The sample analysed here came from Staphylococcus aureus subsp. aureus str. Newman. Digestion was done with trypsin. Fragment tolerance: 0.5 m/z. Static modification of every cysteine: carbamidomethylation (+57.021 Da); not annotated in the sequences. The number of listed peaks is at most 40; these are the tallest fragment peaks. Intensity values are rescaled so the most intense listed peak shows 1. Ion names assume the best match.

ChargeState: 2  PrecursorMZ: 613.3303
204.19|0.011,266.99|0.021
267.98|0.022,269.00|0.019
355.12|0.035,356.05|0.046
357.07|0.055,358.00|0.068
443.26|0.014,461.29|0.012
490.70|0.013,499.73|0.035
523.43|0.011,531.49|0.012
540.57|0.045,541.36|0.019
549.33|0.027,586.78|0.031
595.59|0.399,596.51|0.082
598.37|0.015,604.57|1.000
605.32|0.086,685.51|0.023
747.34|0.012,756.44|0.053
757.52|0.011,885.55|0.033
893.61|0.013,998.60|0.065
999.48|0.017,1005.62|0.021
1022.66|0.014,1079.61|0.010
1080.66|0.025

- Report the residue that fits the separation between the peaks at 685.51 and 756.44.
  A difference of 70.93 is observed; it matches alanine (A), residue mass 71.04.

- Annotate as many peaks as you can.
  204.19 y2, 461.29 y4, 685.51 y6, 756.44 y7, 885.55 y8, 998.60 y9, 499.73 y9^2, 549.33 y10^2, 1080.66 y10-17, 1005.62 b9-17, 604.57 precursor-18^2, 757.52 y7 M+1, 999.48 y9 M+1

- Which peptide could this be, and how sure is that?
  - QVIEASHKEGK (near certain, 99%)

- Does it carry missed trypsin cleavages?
  Cleavage did not occur after K8; the total is 1.

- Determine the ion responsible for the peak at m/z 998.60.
  That peak, m/z 998.60, is y9: the last 9 residues (IEASHKEGK), charge 1+.

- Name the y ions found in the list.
  y2, y4, y6, y7, y8, y9 and y10.

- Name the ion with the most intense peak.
  It is precursor-18^2 at m/z 604.57: the whole peptide after loss of water.